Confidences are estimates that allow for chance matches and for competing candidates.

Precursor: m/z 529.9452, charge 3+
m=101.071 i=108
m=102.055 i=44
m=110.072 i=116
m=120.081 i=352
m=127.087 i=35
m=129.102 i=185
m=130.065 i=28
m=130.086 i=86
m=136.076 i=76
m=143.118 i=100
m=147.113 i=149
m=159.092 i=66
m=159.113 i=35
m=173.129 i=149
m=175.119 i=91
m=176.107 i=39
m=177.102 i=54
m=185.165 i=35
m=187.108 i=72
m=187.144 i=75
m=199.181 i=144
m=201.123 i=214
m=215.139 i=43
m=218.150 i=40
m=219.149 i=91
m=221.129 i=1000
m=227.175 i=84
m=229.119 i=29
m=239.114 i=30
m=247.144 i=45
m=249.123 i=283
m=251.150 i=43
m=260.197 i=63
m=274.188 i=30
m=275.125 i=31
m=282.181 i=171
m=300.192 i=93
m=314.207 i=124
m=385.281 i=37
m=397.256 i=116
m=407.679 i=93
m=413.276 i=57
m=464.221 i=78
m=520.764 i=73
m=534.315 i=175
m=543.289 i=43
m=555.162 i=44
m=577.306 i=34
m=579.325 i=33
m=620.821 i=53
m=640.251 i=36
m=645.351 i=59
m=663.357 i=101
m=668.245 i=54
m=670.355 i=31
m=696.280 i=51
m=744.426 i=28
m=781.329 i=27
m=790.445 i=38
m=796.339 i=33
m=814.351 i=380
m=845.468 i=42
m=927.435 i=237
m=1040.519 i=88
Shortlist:
#1 TFVSLLIC(triox)EHHLK | 90%
Modifications: trioxidation on C8
Molecular formula: C71H114N18O21S
Explained intensity: 80%
Backbone bonds with an ion: 11 of 12
Fragment annotation:
m/z 147.113: y1
m/z 260.197: y2
m/z 397.256: y3
m/z 534.315: y4
m/z 663.357: y5
m/z 814.351: y6
m/z 407.679: y6^2
m/z 927.435: y7
m/z 464.221: y7^2
m/z 1040.519: y8
m/z 520.764: y8^2
m/z 577.306: y9^2
m/z 620.821: y10^2
m/z 670.355: y11^2
m/z 249.123: b2
m/z 129.102: y1-H2O
m/z 130.086: y1-NH3
m/z 645.351: y5-H2O
m/z 796.339: y6-H2O
m/z 221.129: a2
m/z 159.113: int. VS-CO
m/z 173.129: int. SL-CO
m/z 187.108: int. VS
m/z 199.181: int. LL-CO
m/z 201.123: int. SL
m/z 219.149: int. FV-CO
m/z 227.175: int. LL
m/z 247.144: int. FV
m/z 251.150: int. HL
m/z 275.125: int. HH
m/z 282.181: int. VSL-H2O
m/z 300.192: int. VSL
m/z 314.207: int. SLL
m/z 413.276: int. VSLL
m/z 555.162: int. C(triox)EHH
m/z 102.055: immonium E
m/z 110.072: immonium H
m/z 120.081: immonium F

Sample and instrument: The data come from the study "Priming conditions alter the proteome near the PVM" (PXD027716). Source organism: Mus musculus. Experimental condition: strain: T. gondii ME49 expressing GFP and luciferase; material: bone marrow-derived dendritic cells; treatment: Toxoplasma gondii infection; time: 2 h post-infection. Protein digestion was performed with trypsin. Spectra from Q Exactive HF, fragmentation method HCD.